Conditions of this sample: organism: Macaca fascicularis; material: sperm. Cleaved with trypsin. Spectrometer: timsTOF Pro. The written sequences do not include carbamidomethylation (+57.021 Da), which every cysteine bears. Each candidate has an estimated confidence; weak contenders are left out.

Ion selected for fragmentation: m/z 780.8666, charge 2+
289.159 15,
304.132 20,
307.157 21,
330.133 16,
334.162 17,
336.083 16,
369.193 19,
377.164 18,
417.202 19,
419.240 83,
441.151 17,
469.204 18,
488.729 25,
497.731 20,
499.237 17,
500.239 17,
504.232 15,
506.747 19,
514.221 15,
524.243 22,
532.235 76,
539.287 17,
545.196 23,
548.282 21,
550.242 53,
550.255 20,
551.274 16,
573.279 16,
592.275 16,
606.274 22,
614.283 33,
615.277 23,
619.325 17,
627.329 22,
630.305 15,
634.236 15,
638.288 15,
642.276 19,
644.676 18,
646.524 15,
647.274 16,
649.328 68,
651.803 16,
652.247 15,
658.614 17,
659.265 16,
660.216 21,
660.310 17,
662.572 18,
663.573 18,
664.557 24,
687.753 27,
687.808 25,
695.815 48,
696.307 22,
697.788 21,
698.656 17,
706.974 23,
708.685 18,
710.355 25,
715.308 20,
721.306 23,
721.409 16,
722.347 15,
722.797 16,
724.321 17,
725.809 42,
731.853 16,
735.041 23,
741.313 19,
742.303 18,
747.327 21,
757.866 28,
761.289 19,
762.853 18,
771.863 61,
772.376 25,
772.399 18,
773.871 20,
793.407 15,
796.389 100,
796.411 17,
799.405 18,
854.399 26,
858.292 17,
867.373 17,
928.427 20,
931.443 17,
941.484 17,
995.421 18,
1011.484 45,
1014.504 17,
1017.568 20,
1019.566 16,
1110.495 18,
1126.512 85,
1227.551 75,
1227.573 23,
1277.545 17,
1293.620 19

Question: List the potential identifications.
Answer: LGYTDSQFTELMR (prob. 99%)

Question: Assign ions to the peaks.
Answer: 419.240 is y3, 497.731 is y8-NH3^2+, 532.235 is b5-H2O, 548.282 is y4, 550.242 is b5, 614.283 is y10^2+, 649.328 is y5, 695.815 is y11^2+, 724.321 is y12^2+, 747.327 is b7-H2O, 771.863 is precursor-H2O^2+, 796.389 is y6, 1011.484 is y8, 1126.512 is y9, 1227.573 is y10

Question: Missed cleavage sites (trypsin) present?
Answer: Zero missed sites.

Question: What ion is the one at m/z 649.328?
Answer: The peak at m/z 649.328 is y5: the last 5 residues (TELMR), charge 1+.

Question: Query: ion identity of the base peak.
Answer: The annotation at m/z 796.389 is y6, which stands for the last 6 residues (FTELMR), charge 1+.